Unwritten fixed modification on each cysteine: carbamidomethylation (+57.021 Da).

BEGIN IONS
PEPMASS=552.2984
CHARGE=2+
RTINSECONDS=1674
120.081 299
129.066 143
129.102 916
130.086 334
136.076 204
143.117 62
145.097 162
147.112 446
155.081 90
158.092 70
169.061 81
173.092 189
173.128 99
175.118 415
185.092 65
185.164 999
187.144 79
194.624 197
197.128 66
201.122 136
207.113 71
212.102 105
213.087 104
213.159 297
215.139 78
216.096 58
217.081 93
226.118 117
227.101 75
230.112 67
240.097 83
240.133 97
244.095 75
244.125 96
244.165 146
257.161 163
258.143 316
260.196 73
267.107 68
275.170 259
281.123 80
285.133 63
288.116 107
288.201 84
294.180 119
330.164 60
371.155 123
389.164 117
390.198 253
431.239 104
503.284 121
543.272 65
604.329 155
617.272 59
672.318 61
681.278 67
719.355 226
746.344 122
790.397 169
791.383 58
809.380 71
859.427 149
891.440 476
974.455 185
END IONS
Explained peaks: 147.112 [y1], 275.170 [y2], 390.198 [y3], 503.284 [y4], 604.329 [y5], 719.355 [y6], 790.397 [y7], 891.440 [y8], 213.159 [b2], 129.102 [y1-H2O], 130.086 [y1-NH3], 257.161 [y2-H2O], 258.143 [y2-NH3], 185.164 [a2], 288.116 [internal TAN[Deamidated]], 330.164 [internal N[Deamidated]TI], 389.164 [internal TAN[Deamidated]T]
Assignment: LVTAN[Deamidated]TIDQK
Posterior probability: 0.99
Molecular formula: C47H82N12O18
Calculated monoisotopic mass: 1102.5870 Da
Error: -4.3 ppm
Cleavages seen: 8 of 9
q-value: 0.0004
Source protein: Lymphocyte-specific helicase (Hells, Q60848)
Species: Mus musculus
Precursor neutral mass: 1102.582 Da

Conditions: This sample is of Mus musculus origin. Sample conditions: material: male germ cells; fraction: fraction 1. The protease here was trypsin. Fragmentation by HCD; spectra measured on Q Exactive HF.